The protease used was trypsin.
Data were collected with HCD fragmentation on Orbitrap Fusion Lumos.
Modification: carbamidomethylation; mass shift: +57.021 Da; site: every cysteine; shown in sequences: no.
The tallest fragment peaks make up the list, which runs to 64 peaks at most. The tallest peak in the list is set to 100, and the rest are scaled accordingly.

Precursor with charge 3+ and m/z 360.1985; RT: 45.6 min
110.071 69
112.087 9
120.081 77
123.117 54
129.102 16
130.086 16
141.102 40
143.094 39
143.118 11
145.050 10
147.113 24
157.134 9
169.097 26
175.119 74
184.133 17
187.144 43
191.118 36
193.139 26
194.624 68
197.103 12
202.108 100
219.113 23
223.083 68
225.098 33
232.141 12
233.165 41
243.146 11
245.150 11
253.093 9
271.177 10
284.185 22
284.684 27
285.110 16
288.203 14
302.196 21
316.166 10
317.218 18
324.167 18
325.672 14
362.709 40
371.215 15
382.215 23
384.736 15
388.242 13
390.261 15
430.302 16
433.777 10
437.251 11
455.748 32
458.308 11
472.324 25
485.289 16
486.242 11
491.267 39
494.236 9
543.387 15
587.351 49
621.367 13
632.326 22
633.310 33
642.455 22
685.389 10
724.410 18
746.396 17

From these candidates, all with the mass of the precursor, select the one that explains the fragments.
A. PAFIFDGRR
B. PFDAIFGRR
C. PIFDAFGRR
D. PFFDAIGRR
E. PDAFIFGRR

A - PAFIFDGRR.

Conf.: very high
Fragment ions: 112.087 Imm-R-NH3 | 120.081 Imm-F | 141.102 a2 | 169.097 b2 | 175.119 y1 | 194.624 y3²⁺ | 316.166 b3 | 325.672 y5²⁺ | 371.215 y3-NH3 | 382.215 y6²⁺ | 388.242 y3 | 455.748 y7²⁺ | 486.242 y4-NH3 | 491.267 y8²⁺ | 632.326 y5-H2O | 633.310 y5-NH3 | 746.396 y6-NH3